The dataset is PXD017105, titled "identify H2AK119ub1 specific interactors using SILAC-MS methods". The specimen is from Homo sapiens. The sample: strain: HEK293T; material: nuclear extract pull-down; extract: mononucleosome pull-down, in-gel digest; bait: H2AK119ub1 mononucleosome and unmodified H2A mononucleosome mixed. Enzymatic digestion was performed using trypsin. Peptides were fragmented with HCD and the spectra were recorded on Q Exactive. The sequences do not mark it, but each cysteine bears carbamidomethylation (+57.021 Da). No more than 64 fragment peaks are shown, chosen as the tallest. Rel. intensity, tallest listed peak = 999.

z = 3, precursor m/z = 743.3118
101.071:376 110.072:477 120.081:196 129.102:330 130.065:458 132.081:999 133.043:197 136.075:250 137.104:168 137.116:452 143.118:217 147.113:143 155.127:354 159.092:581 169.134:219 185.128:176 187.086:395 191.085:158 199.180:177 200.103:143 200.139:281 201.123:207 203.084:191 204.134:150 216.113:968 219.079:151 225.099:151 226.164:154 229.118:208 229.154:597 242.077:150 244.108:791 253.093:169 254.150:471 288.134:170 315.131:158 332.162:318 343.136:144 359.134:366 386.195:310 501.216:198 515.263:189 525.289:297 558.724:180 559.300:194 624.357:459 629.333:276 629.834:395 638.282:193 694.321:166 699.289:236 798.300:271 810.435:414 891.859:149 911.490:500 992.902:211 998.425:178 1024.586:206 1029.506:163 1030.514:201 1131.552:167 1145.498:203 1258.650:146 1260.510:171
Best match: GWDAQWSHDFSLCHDCAK(+8), 0.99
Precursor error: +2.0 ppm
Explained intensity: 38%
From protein: Histone-lysine N-methyltransferase 2A (KMT2A, Q03164)
Labelled peaks: imm(Q) = 101.071, imm(H) = 110.072, imm(F) = 120.081, imm(C(cam)) = 133.043, y(1)-H2O = 137.116, y(1) = 155.127, imm(W) = 159.092, a(2) = 216.113, y(2) = 226.164, b(2) = 244.108, int DAQ = 315.131, b(3) = 359.134, y(3) = 386.195, y(4) = 501.216, y(5) = 638.282, y(11)^2+ = 699.289, y(6) = 798.300, y(16)^2+ = 992.902, y(8) = 998.425, y(9) = 1145.498, y(10) = 1260.510